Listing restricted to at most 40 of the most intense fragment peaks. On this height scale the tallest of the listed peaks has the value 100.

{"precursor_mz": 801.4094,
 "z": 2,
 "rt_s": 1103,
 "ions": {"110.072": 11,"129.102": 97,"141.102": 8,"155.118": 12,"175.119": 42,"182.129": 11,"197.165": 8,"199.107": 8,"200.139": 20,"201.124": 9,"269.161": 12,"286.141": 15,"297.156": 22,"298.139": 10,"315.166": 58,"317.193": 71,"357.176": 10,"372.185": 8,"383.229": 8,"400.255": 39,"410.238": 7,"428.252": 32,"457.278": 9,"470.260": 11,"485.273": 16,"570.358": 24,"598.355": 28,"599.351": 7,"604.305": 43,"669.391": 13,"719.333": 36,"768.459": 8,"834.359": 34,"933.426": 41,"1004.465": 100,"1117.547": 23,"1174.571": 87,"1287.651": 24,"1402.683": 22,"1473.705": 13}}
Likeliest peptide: KADIGIAVDDATDAAR (prob. 99%)
PTMs: none; Molecular formula: C66H112N20O26; Monoisotopic mass: 1600.8057 Da; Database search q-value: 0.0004
Fragment assignments:
175.119 y1
317.193 y3
604.305 y6
719.333 y7
834.359 y8
933.426 y9
1004.465 y10
1117.547 y11
1174.571 y12
1287.651 y13
1402.683 y14
1473.705 y15
200.139 b2
315.166 b3
428.252 b4
485.273 b5
598.355 b6
669.391 b7
768.459 b8
182.129 b2-18
297.156 b3-18
298.139 b3-17
410.238 b4-18
400.255 a4
457.278 a5
570.358 a6
286.141 int. DIG
357.176 int. ADIG

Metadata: Cleaved with trypsin. Mass spectrometer: Q Exactive.